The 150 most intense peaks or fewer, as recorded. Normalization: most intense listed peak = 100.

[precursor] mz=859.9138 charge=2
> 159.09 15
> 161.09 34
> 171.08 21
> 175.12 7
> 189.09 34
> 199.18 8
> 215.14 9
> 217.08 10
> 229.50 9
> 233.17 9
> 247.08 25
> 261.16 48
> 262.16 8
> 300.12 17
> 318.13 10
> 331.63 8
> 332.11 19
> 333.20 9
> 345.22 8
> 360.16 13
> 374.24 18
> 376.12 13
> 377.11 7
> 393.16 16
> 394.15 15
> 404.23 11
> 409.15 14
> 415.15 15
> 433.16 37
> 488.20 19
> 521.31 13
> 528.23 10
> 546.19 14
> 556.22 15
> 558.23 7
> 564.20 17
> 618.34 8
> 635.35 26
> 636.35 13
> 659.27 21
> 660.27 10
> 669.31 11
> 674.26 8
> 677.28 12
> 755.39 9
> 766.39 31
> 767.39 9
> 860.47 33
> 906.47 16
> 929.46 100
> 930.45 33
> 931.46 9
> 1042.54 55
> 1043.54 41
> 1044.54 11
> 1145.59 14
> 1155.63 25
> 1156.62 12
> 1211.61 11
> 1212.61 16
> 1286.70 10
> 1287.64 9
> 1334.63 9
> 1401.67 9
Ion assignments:
261.16	y2
374.24	y3
521.31	y4
635.35	y5
766.39	y6
929.46	y7
1042.54	y8
1155.63	y9
1401.67	y11
189.09	b2
318.13	b3
433.16	b4
564.20	b5
677.28	b6
171.08	b2-H2O
300.12	b3-H2O
415.15	b4-H2O
546.19	b5-H2O
659.27	b6-H2O
161.09	a2
217.08	internal SE
247.08	internal DM
332.11	internal SED
360.16	internal DML
393.16	internal MNF
409.15	internal YMN
556.22	internal YMNF
262.16	y2 iso1
636.35	y5 iso1
767.39	y6 iso1
1043.54	y8 iso1
1044.54	y8 iso2
Match: TSEDMLIYMNFLNK
Certainty: 99%
Formula: C76H119N17O24S2
Mass error: +4.4 ppm
Explained intensity: 66%
Cleavages seen: 11 of 13
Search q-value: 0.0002
Order not fixed by the main ion series: T1-S2, N13-K14

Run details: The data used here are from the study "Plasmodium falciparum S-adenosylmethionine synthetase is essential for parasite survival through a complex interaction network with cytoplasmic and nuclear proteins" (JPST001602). The digesting enzyme was trypsin. Fragmentation method: HCD.